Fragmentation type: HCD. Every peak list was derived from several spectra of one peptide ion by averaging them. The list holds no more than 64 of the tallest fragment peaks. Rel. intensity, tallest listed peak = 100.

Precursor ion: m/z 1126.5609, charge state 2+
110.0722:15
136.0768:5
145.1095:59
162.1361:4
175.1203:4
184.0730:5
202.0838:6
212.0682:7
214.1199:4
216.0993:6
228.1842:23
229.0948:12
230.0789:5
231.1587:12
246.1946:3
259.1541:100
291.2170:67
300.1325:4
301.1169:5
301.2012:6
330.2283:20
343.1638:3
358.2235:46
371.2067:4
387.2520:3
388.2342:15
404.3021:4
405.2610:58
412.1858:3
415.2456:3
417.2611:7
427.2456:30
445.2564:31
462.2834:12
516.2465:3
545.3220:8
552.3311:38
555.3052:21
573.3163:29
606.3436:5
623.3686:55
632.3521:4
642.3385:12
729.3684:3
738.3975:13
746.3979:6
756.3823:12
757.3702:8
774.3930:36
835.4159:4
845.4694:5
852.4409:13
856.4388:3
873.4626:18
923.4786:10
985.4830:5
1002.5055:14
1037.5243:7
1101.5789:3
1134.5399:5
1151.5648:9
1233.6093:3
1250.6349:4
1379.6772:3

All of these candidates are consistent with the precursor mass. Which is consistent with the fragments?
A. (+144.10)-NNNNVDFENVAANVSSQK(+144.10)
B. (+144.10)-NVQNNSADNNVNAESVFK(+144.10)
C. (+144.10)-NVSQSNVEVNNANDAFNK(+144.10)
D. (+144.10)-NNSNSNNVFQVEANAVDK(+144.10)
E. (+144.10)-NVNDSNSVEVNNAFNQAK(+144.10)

Option C. Matched b and y ions stand at 2 for A, 3 for B, 19 for C, 2 for D and 3 for E.

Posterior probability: 99%
Annotated peaks:
- 145.11: whole tag
- 184.07: internal SN-H2O
- 202.08: internal SN
- 214.12: internal NV
- 216.10: internal SQ
- 229.09: internal NN
- 230.08: internal ND
- 231.16: a1
- 259.15: b1
- 291.22: y1
- 300.13: internal NNA
- 301.12: internal AND
- 330.23: a2
- 343.16: internal NVE
- 358.22: b2
- 387.25: y2-H2O
- 388.23: y2-NH3
- 405.26: y2
- 417.26: a3
- 427.25: b3-H2O
- 445.26: b3
- 545.32: a4
- 552.33: y3
- 555.31: b4-H2O
- 573.32: b4
- 606.34: y4-NH3
- 623.37: y4
- 642.34: b5-H2O
- 738.40: y5
- 746.40: a6
- 756.38: b6-H2O
- 757.37: b6-NH3
- 774.39: b6
- 835.42: y6-NH3
- 845.47: a7
- 852.44: y6
- 856.44: b7-NH3
- 873.46: b7
- 923.48: y7
- 985.48: b8-NH3
- 1002.51: b8
- 1037.52: y8
- 1101.58: b9
- 1134.54: y9-NH3
- 1151.56: y9
- 1233.61: y10-NH3
- 1250.63: y10
- 1379.68: y11